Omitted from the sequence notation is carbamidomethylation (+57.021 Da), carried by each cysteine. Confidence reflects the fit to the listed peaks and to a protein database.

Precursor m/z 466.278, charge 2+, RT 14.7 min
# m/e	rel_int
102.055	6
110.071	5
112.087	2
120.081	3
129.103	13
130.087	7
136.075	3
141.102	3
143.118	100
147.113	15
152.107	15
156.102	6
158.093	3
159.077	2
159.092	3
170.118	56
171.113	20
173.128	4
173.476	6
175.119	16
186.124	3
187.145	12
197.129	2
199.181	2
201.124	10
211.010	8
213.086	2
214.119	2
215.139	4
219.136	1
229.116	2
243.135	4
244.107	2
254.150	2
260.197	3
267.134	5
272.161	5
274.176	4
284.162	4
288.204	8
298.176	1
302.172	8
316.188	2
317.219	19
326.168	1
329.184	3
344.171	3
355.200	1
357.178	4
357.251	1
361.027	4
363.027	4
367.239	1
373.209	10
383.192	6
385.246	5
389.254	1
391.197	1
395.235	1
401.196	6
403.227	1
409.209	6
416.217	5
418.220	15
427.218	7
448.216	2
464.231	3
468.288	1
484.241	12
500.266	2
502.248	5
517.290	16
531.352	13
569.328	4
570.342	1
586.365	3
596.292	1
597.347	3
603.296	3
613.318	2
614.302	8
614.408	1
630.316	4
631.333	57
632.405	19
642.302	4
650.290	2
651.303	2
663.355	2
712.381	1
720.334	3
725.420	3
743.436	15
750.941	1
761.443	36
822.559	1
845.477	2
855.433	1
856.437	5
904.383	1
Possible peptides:
- GLETK(hib)GIK (90%)
PTMs: hydroxyisobutyrylation on K5 | Chemical formula: C41H74N10O14 | Protein: SAP domain-containing ribonucleoprotein (Sarnp, Q9D1J3) | Taxon: Mus musculus | Neutral mass: 930.541 Da | Stretches of unproven order: G1-L2
Annotation:
m/z 147.113: y1
m/z 260.197: y2
m/z 317.219: y3
m/z 531.352: y4
m/z 632.405: y5
m/z 761.443: y6
m/z 171.113: b2
m/z 129.103: y1-H2O
m/z 130.087: y1-NH3
m/z 743.436: y6-H2O
m/z 383.192: b4-H2O
m/z 143.118: a2
m/z 272.161: a3
m/z 355.200: int(TK(hib)G-H2O)
m/z 373.209: int(TK(hib)G)
m/z 385.246: int(K(hib)GI)
m/z 502.248: int(ETK(hib)G)
m/z 102.055: immonium E

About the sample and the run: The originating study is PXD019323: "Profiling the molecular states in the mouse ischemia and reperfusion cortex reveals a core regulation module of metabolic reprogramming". The sample was sourced from Mus musculus. For digestion, trypsin was used. Precursors were fragmented using HCD; instrument: Q Exactive Plus.